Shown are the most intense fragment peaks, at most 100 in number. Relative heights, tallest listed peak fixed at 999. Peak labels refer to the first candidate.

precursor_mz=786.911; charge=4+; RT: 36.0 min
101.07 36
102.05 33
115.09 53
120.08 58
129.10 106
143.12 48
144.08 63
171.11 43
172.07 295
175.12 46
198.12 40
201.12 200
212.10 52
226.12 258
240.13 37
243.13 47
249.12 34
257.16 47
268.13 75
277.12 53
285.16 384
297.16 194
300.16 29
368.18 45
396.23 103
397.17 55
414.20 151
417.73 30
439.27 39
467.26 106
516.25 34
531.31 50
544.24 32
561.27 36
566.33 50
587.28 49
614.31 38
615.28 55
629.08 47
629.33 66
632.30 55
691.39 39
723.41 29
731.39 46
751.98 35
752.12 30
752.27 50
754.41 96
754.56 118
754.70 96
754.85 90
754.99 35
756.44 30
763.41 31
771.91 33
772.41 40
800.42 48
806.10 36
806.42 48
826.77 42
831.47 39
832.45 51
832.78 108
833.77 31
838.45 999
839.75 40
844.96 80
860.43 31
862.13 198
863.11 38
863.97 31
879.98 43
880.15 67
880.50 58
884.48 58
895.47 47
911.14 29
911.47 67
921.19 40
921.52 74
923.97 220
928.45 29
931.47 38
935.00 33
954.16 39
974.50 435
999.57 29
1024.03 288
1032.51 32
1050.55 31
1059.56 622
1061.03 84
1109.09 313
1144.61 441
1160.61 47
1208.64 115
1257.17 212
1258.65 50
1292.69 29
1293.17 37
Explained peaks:
mz,ion
175.12,y(1)
531.31,y(4)
731.39,y(6)
860.43,y(7)
931.47,y(8)
1032.51,y(9)
1160.61,y(10)
895.47,y(16)^2
923.97,y(17)^2
974.50,y(18)^2
1024.03,y(19)^2
1059.56,y(20)^2
1109.09,y(21)^2
1144.61,y(22)^2
763.41,y(22)^3
1208.64,y(23)^2
806.10,y(23)^3
1257.17,y(24)^2
838.45,y(24)^3
1292.69,y(25)^2
862.13,y(25)^3
911.14,y(26)^3
954.16,y(27)^3
172.07,b(2)
285.16,b(3)
414.20,b(4)
561.27,b(5)
632.30,b(6)
928.45,b(9)
1050.55,y(20)-H2O^2
268.13,b(3)-NH3
397.17,b(4)-NH3
544.24,b(5)-NH3
615.28,b(6)-NH3
144.08,a(2)
257.16,a(3)
143.12,internal GL-CO
171.11,internal GL
198.12,internal PQ-CO
201.12,internal VT
226.12,internal PQ
243.13,internal LE
249.12,internal EF-CO
277.12,internal EF
297.16,internal APQ
300.16,internal GLE
396.23,internal PQAV
467.26,internal PQAVA
566.33,internal PQAVAV
101.07,imm Q
102.05,imm E
120.08,imm F
911.47,y(26)^3 13C
Suggested sequence: NGLEFAPQAVAVTGTGSRLDKTAEAEGWLR
Conf.: 99%
Alternatives: nothing close
Modifications: none; Monoisotopic mass: 3143.6000 Da; Explained intensity: 74%; Backbone bonds with an ion: 20 of 29; Source protein: Glucose-6-phosphate isomerase (pgi, B2UNS2); Protein positions: 191-220; Organism: Akkermansia muciniphila; Neutral mass: 3143.615 Da; Residues the ladder does not order: N1-G2, T15-D20, A25-E26, G27-L29

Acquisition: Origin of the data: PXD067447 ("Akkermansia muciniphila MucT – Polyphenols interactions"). Species sampled: Akkermansia muciniphila ATCC BAA-835. The peptides come from proteins digested with trypsin. Data were collected with HCD fragmentation on Orbitrap Exploris 480.